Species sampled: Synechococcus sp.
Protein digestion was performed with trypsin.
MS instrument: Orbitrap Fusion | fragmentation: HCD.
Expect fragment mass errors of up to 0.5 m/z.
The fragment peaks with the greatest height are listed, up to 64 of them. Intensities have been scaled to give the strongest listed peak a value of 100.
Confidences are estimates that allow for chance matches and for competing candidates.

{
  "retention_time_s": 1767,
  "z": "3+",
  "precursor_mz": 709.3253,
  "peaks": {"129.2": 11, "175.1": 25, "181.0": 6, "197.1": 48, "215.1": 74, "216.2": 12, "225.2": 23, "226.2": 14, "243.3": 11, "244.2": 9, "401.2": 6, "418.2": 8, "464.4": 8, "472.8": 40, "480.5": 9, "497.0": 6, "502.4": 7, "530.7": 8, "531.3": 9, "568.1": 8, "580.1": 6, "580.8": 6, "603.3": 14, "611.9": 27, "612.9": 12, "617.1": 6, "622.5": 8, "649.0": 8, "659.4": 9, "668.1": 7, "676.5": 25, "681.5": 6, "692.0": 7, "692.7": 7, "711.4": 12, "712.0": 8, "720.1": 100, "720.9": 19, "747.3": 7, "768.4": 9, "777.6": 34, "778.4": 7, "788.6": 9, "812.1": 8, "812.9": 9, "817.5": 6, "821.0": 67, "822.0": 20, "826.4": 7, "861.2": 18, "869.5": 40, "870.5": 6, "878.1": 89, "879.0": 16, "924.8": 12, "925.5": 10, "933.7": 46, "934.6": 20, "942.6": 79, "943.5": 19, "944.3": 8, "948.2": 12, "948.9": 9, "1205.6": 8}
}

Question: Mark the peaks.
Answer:
175.1: y1
215.1: a2
225.2: b2-H2O
243.3: b2
401.2: y3-NH3
418.2: y3
472.8: y7^2+
480.5: y11^3+
531.3: y4
611.9: y9^2+
659.4: y5
676.5: y10^2+
720.1: y11^2+
747.3: a7
768.4: y12-H2O^2+
777.6: y12^2+
788.6: y6
812.1: y13-H2O^2+
821.0: y13^2+
878.1: y14^2+
942.6: y15^2+
1205.6: y9-NH3

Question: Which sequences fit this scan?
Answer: ELENSDSEYDREKLNER (99%)

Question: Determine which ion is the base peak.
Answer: m/z: 720.1 | Ion: y11^2+ | Description: the last 11 residues (SEYDREKLNER), charge 2+

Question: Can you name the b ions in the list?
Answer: b2.